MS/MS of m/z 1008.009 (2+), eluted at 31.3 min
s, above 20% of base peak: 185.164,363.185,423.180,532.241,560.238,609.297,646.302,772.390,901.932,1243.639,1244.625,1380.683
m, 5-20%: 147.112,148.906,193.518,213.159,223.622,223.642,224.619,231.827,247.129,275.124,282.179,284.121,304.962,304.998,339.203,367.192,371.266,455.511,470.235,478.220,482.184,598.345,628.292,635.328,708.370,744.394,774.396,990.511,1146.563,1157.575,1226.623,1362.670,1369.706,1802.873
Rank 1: VLPGMHHPIQMKPADSEK
Estimated probability: 99%
Modifications: none | Backbone bonds with an ion: 9 of 17 | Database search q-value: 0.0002 | Organism: Mus musculus | Neutral mass: 2014.003 Da | Stretches of unproven order: V1-L2, P3-H6, I9-M11, P13-A14, S16-E17
Identified fragments: y_1 = 147.112, a_2 = 185.164, b_2 = 213.159, internal HH-CO = 247.129, internal HH = 275.124, internal PAD = 284.121, internal PIQ = 339.203, y_3 = 363.185, internal PGMH = 423.180, y_4 = 478.220, internal PGMHH = 560.238, y_6-H2O = 628.292, b_6 = 635.328, y_6 = 646.302, a_7 = 744.394, b_7 = 772.390, y_7 = 774.396, y_16++ = 901.932, y_10 = 1146.563, y_11-NH3 = 1226.623, y_11 = 1243.639, y_12-H2O = 1362.670, b_12 = 1369.706, y_12 = 1380.683, y_16 = 1802.873

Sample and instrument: Taxonomy: Mus musculus. Experimental condition: material: male germ cells; fraction: fraction 4. The enzyme used for digestion was trypsin. Spectra were acquired by HCD fragmentation; the instrument was Q Exactive HF.